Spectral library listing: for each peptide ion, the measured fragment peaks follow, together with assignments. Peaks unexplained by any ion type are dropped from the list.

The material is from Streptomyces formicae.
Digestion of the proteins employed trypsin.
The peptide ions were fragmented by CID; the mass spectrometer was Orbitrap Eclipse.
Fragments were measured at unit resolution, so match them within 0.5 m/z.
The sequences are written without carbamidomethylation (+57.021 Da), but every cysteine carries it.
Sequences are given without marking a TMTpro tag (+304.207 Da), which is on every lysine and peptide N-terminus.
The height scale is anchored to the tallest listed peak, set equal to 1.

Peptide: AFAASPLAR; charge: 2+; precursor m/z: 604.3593
```
348.24[0.23] "a(1)"
376.26[0.66] "b(1)"
439.28[0.20] "y(4)-NH3"
456.34[0.22] "y(4)"
523.32[0.30] "b(2)"
566.36[0.19] "a(3)"
576.27[0.11] "b(3)-H2O"
594.39[0.30] "b(3)"
595.37[0.63] "parent-H2O++"
614.33[0.20] "y(6)"
665.45[0.26] "b(4)"
685.36[0.39] "y(7)"
752.50[0.75] "b(5)"
832.52[1.00] "y(8)"
833.42[0.12] "y(8) isotope"
962.56[0.29] "b(7)"
1033.63[0.44] "b(8)"
```
Match confidence: confident

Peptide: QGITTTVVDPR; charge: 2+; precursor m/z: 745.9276
```
272.12[0.31] "y(2)"
906.56[0.01] "b(6)"
1005.61[0.02] "b(7)"
1219.69[1.00] "b(9)"
1220.73[0.13] "b(9) isotope"
```
Match confidence: confident

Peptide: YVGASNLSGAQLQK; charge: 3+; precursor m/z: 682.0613
```
410.82[0.04] "y(4)++"
451.37[0.47] "y(1)"
452.40[0.04] "y(1) isotope"
468.30[0.04] "b(1)"
505.27[0.18] "b(7)++"
518.30[0.04] "y(7)++"
548.90[0.14] "b(8)++"
561.40[0.03] "y(2)-H2O"
562.34[0.09] "y(2)-NH3"
567.40[0.05] "b(2)"
568.32[0.16] "b(9)-H2O++"
577.31[0.04] "b(9)++"
579.42[0.76] "y(2)"
580.39[0.13] "y(2) isotope"
612.84[0.36] "b(10)++"
692.49[0.26] "y(3)"
693.47[0.05] "y(3) isotope"
695.46[0.05] "b(4)"
733.41[1.00] "b(12)++"
820.51[0.09] "y(4)"
891.62[0.03] "y(5)"
896.50[0.06] "b(6)"
948.54[0.04] "y(6)"
1009.58[0.16] "b(7)"
1010.58[0.05] "b(7) isotope"
1035.63[0.04] "y(7)"
1096.63[0.09] "b(8)"
1153.62[0.03] "b(9)"
1224.70[0.11] "b(10)"
```
Match confidence: confident